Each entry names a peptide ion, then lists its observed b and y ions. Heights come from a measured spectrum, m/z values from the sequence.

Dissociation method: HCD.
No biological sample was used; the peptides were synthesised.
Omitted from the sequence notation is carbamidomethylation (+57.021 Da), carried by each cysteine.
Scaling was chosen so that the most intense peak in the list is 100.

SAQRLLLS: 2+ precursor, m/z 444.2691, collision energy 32
mz=782.488, abundance=19, id=b7
mz=729.462, abundance=24, id=y6
mz=669.404, abundance=100, id=b6
mz=601.403, abundance=6, id=y5
mz=556.320, abundance=45, id=b5
mz=443.236, abundance=30, id=b4
mz=278.664, abundance=12, id=b5^2
mz=222.122, abundance=2, id=b4^2
mz=219.134, abundance=18, id=y2
mz=159.076, abundance=10, id=b2
mz=106.050, abundance=19, id=y1

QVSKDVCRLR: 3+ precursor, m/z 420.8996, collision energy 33
mz=566.816, abundance=11, id=y9^2
mz=543.790, abundance=1, id=b9^2
mz=517.282, abundance=100, id=y8^2
mz=473.766, abundance=15, id=y7^2
mz=409.719, abundance=35, id=y6^2
mz=352.205, abundance=58, id=y5^2
mz=302.671, abundance=2, id=y4^2
mz=288.203, abundance=3, id=y2
mz=228.134, abundance=1, id=b2
mz=175.119, abundance=11, id=y1

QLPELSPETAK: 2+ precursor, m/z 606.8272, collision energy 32
mz=971.504, abundance=100, id=y9
mz=874.452, abundance=19, id=y8
mz=745.409, abundance=35, id=y7
mz=632.325, abundance=32, id=y6
mz=545.293, abundance=42, id=y5
mz=542.798, abundance=1, id=y10^2
mz=486.256, abundance=64, id=y9^2
mz=448.240, abundance=1, id=y4
mz=339.203, abundance=1, id=b3
mz=319.198, abundance=8, id=y3
mz=242.150, abundance=19, id=b2
mz=218.150, abundance=4, id=y2
mz=147.113, abundance=6, id=y1